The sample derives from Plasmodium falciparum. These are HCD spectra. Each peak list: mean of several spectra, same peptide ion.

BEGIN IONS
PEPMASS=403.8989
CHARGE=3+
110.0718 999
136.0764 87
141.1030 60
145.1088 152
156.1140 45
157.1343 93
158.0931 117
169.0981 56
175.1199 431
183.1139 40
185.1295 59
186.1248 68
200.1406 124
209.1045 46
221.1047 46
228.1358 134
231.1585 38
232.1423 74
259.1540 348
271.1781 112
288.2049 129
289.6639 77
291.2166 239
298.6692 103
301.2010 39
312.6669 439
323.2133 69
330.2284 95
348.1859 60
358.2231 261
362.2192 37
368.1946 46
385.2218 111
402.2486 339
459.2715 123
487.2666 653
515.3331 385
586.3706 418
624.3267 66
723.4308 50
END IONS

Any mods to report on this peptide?
Yep: an iTRAQ 4-plex tag on the N-terminus.

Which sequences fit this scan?
1. [+144.1021]-NVEHALNLR [99%]

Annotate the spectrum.
imm(H) = 110.0718; tag ion = 145.1088; AL-CO internal = 157.1343; y1-NH3 = 158.0931; y1 = 175.1199; AL internal = 185.1295; LN-CO internal = 200.1406; HA internal = 209.1045; LN internal = 228.1358; a1 = 231.1585; b1 = 259.1540; y2-NH3 = 271.1781; y2 = 288.2049; b4++ = 312.6669; a2 = 330.2284; b5++ = 348.1859; b2 = 358.2231; y6++ = 362.2192; y3-NH3 = 385.2218; y3 = 402.2486; a3 = 459.2715; b3 = 487.2666; y4 = 515.3331; y5 = 586.3706; b4 = 624.3267; y6 = 723.4308

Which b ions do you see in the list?
b1, b2, b3, b4 and b5.